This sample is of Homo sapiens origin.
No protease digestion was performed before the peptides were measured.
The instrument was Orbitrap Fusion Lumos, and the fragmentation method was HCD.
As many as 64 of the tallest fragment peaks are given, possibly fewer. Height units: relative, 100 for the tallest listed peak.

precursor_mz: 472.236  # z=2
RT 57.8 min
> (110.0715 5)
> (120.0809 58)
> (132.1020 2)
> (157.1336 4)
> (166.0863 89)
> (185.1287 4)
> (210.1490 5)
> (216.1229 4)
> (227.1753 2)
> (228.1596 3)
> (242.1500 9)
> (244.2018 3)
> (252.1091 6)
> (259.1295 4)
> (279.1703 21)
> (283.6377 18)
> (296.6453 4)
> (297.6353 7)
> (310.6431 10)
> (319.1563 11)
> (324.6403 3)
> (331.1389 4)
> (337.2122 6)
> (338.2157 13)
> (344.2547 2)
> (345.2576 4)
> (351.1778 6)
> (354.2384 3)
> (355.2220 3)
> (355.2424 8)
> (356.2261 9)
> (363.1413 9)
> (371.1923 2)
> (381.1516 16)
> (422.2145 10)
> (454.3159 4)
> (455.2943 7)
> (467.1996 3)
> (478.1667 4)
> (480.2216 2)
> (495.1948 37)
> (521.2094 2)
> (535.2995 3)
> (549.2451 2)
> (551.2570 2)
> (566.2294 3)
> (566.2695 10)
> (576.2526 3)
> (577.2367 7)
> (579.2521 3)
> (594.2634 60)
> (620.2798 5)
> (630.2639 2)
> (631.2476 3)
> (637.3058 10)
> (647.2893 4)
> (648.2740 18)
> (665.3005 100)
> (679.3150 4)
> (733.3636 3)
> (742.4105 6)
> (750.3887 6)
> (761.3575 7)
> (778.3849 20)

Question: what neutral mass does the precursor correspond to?
Multiplying (m/z − 1.00728) by 2 gives a neutral mass of 942.457 Da.

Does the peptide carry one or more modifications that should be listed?
No reportable modification.

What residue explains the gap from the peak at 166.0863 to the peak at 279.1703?
The observed gap, 113.0840, agrees with the residue mass of leucine or isoleucine (L/I), 113.0841.

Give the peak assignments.
110.0715 -> immonium H | 120.0809 -> immonium F | 157.1336 -> internal-AL-CO | 166.0863 -> y1 | 185.1287 -> internal-AL | 252.1091 -> internal-HN | 279.1703 -> y2 | 297.6353 -> b5++ | 324.6403 -> b6-NH3++ | 351.1778 -> internal-HNV | 363.1413 -> b3-H2O | 381.1516 -> b3 | 422.2145 -> internal-HNVA | 467.1996 -> a4 | 478.1667 -> b4-NH3 | 480.2216 -> internal-EHNV | 495.1948 -> b4 | 566.2695 -> a5 | 576.2526 -> b5-H2O | 577.2367 -> b5-NH3 | 594.2634 -> b5 | 637.3058 -> a6 | 647.2893 -> b6-H2O | 648.2740 -> b6-NH3 | 665.3005 -> b6 | 750.3887 -> a7 | 761.3575 -> b7-NH3 | 778.3849 -> b7

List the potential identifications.
NEHNVALF (prob. 99%)

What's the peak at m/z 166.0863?
Peak at m/z 166.0863, assigned y1: the last residue (F), charge 1+.

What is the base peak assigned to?
At m/z 665.3005 the ion is b6, which denotes the first 6 residues (NEHNVA), charge 1+.

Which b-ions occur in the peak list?
b3, b4, b5, b6 and b7.